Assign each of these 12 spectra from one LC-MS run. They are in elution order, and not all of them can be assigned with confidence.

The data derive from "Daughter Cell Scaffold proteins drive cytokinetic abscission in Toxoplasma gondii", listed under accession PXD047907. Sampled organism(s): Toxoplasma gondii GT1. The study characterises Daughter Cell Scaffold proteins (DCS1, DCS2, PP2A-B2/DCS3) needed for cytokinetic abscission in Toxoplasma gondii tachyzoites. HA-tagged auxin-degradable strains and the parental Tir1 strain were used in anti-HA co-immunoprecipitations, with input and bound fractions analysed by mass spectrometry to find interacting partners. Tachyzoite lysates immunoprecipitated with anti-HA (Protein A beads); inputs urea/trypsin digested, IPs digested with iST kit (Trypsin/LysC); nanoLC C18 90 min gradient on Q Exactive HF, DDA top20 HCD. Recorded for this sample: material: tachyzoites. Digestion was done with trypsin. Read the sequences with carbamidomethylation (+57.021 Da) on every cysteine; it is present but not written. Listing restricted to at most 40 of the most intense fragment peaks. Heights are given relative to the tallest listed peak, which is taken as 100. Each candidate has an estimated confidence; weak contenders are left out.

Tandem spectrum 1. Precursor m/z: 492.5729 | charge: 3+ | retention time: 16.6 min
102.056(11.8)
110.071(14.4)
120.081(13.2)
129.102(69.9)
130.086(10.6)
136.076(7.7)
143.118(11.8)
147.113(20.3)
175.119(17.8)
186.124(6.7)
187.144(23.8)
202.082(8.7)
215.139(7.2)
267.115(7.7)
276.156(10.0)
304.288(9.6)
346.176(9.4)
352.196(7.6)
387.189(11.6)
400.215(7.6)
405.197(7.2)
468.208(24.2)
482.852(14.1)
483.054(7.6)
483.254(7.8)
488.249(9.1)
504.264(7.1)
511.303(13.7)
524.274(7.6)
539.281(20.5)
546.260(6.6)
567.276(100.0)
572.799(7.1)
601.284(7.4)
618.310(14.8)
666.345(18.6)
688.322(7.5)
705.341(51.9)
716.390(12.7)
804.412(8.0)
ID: unidentified

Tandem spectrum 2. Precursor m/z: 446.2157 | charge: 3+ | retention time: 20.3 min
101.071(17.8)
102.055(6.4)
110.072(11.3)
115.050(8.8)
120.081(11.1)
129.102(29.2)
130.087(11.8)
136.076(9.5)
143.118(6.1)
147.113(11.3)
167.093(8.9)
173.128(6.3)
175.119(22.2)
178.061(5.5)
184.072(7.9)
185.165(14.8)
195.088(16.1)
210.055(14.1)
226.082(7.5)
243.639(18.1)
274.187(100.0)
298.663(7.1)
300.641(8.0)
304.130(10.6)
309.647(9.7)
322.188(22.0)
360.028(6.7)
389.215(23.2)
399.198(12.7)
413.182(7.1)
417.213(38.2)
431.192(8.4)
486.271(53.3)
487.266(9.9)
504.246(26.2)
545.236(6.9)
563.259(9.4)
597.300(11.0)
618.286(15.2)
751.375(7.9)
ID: no reliable match

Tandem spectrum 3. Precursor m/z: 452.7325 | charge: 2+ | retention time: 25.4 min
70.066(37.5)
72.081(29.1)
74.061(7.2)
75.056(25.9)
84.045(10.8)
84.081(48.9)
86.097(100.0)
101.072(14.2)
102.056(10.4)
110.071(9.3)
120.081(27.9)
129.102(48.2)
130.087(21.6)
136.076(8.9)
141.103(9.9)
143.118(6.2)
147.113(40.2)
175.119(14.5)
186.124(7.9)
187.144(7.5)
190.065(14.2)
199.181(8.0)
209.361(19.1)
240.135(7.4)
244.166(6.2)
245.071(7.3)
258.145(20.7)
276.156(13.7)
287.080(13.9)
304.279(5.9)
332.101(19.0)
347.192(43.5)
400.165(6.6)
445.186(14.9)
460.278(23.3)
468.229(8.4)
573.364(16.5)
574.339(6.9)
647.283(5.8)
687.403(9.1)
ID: no reliable match

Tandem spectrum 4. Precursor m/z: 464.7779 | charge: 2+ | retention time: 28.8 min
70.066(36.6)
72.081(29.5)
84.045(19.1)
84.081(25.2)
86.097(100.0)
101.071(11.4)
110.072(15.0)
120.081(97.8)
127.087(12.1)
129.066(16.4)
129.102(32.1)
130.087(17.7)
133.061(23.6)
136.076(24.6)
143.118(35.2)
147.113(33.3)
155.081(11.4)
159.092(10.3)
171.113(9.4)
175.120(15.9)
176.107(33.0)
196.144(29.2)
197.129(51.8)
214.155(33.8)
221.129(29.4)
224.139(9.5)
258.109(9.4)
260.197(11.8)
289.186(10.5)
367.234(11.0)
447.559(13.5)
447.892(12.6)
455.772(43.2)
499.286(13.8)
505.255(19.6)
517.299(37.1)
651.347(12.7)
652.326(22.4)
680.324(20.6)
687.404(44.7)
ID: QIGIEQLK
Estimated probability: 85%
Elemental formula: C41H73N11O13 | Bond coverage: 4 of 7 | Protein's organism: Toxoplasma gondii
Peak annotations: 84.045 (imm. E-18); 84.081 (imm. K-17); 86.097 (imm. L/I); 101.071 (a1); 129.102 (y1-18); 130.087 (y1-17); 147.113 (y1); 214.155 (a2); 224.139 (b2-18); 260.197 (y2); 455.772 (prec-18^2); 499.286 (y4-18); 517.299 (y4); 651.347 (b6-18); 652.326 (b6-17); 687.404 (y6)

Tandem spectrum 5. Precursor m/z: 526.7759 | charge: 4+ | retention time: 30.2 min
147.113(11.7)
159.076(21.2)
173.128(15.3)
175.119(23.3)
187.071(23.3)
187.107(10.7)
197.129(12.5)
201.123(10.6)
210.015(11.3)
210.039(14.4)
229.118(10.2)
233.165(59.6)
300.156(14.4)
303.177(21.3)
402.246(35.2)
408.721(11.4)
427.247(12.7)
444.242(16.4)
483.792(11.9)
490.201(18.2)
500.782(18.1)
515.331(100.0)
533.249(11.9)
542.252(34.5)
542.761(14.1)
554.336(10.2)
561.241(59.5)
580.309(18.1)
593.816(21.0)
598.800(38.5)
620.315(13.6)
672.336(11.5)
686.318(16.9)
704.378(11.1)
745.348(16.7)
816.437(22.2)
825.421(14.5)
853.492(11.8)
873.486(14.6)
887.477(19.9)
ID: unknown

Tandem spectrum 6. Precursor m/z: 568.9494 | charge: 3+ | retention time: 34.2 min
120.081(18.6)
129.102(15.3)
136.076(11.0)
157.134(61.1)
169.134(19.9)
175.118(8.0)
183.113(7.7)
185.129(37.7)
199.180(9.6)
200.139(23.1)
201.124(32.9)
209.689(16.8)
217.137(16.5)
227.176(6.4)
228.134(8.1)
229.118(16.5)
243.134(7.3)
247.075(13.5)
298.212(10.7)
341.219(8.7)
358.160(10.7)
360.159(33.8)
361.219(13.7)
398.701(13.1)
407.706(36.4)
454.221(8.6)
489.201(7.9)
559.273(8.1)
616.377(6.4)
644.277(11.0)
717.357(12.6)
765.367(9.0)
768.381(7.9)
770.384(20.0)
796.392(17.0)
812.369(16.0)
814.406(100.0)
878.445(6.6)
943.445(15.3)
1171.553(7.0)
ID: no peptide assigned

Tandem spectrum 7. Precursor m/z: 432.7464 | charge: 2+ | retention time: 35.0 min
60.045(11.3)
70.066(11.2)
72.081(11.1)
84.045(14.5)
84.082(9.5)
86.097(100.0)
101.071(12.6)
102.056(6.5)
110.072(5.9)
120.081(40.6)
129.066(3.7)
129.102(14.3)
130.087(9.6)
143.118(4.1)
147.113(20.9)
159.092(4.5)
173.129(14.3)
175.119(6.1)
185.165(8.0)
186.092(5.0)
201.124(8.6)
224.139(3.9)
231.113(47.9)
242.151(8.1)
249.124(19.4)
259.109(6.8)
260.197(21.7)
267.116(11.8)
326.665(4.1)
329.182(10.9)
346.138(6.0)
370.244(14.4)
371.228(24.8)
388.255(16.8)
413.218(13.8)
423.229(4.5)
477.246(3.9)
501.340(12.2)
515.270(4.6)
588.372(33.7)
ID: EFSLQLK
Estimated probability: 95%
Elemental formula: C40H65N9O12 | Bond coverage: 5 of 6 | Protein's organism: Toxoplasma gondii
Peak annotations: 60.045 (imm. S); 84.045 (imm. E-18); 84.082 (imm. K-17); 86.097 (imm. L/I); 101.071 (imm. Q); 102.056 (a1); 120.081 (imm. F); 129.102 (y1-18); 130.087 (y1-17); 147.113 (y1); 173.129 (int(SL-28)); 201.124 (int(SL)); 242.151 (int(LQ)); 249.124 (a2); 259.109 (b2-18); 260.197 (y2); 329.182 (int(SLQ)); 346.138 (b3-18); 370.244 (y3-18); 371.228 (y3-17); 388.255 (y3); 501.340 (y4); 588.372 (y5)

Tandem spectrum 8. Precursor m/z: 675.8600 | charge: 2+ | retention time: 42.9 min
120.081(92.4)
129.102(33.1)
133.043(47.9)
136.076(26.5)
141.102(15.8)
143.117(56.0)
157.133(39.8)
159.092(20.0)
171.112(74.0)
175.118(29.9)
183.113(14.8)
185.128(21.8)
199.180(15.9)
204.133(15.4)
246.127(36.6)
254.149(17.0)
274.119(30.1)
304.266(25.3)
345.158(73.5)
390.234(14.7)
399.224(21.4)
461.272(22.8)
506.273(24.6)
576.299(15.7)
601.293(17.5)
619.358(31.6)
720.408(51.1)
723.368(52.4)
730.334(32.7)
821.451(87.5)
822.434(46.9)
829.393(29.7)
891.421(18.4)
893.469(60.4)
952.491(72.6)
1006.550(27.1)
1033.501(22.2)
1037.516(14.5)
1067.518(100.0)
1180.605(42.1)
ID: ALCLAVFDASVGK
Estimated probability: 99%
Elemental formula: C60H99N15O18S | Bond coverage: 9 of 12 | Protein's organism: Toxoplasma gondii
Peak annotations: 120.081 (imm. F); 129.102 (y1-18); 133.043 (imm. C(cam)); 157.133 (a2); 185.128 (b2); 204.133 (y2); 345.158 (b3); 390.234 (y4); 461.272 (y5); 576.299 (y6); 723.368 (y7); 822.434 (y8); 893.469 (y9); 1006.550 (y10)

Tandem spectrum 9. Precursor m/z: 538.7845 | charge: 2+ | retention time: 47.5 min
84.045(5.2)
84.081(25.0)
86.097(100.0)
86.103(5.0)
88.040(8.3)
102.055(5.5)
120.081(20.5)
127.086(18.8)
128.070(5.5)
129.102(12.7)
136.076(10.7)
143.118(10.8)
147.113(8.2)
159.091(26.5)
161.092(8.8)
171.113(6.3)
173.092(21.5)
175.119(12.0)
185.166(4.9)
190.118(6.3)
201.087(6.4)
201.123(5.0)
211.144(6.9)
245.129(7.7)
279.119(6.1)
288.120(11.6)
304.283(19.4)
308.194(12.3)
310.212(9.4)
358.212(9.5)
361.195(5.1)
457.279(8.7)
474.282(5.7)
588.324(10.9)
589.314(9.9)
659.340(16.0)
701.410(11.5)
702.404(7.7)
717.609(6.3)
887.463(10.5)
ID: no peptide assigned

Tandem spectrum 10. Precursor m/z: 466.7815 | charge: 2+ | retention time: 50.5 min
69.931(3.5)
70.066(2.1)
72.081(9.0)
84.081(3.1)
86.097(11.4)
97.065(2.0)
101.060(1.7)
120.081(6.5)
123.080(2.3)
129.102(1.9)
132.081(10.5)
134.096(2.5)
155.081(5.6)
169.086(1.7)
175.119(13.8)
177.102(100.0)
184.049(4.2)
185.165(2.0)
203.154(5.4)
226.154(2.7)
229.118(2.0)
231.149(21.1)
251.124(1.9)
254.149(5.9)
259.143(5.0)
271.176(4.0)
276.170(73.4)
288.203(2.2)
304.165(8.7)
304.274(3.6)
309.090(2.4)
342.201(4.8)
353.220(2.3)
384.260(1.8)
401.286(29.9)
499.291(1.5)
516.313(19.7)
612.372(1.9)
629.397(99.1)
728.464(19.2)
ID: unidentified

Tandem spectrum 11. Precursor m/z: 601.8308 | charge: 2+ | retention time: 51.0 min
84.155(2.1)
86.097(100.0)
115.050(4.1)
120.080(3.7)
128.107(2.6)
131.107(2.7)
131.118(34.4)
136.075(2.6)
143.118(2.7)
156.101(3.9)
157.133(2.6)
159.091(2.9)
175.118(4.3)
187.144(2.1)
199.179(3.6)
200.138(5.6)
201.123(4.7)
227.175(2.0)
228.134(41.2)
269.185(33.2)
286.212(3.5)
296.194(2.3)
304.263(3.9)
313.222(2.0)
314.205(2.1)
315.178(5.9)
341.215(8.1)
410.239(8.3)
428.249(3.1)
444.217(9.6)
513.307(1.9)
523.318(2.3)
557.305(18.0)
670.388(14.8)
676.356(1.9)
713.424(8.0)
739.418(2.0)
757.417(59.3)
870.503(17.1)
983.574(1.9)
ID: not identified

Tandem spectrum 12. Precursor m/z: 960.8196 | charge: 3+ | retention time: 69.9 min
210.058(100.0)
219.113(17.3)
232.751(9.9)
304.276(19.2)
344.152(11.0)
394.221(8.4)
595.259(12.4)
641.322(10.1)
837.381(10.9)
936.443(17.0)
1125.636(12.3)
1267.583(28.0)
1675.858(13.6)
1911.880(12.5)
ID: AFVPSDELVLAVLETSCIVLENCSSK
Estimated probability: 60%
Peak annotations: 219.113 (b2); 595.259 (y5); 837.381 (y7); 936.443 (y8)